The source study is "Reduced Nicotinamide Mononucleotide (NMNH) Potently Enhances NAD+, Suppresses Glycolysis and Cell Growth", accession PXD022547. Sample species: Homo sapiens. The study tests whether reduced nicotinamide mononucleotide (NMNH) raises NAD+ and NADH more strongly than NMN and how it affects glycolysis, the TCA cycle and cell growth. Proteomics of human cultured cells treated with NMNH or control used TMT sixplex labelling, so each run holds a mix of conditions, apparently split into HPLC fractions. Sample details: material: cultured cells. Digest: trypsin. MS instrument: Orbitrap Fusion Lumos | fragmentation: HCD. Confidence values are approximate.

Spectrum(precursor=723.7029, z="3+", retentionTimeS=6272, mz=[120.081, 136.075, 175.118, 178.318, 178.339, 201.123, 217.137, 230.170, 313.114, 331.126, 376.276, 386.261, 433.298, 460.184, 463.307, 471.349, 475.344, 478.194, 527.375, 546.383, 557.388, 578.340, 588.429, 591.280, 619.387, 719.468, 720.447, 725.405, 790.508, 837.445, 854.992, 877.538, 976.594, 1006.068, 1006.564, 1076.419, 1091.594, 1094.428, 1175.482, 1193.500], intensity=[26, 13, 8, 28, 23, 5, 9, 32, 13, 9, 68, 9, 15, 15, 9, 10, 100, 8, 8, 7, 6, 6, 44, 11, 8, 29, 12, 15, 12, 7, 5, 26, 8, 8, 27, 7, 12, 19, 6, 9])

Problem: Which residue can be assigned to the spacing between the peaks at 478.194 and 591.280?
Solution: The residue mass of leucine or isoleucine (L/I) is 113.084, which matches the gap of 113.086.

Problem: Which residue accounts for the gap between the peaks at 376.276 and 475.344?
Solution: The difference is 99.068, which corresponds to valine (V), residue mass 99.068.

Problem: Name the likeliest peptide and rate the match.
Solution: DGGTFISDADDVVSAMIVK[TMT6plex] (very high, 99%)

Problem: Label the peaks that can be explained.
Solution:
imm(F) 120.081
int. IS 201.123
intact tag 230.170
b4-H2O 313.114
b4 331.126
y1 376.276
b5-H2O 460.184
y2 475.344
b5 478.194
y3 588.429
b6 591.280
y4 719.468
y5 790.508
y6 877.538
b11-H2O 1076.419
b11 1094.428
b12-H2O 1175.482
b12 1193.500

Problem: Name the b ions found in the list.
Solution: b4, b5, b6, b11 and b12.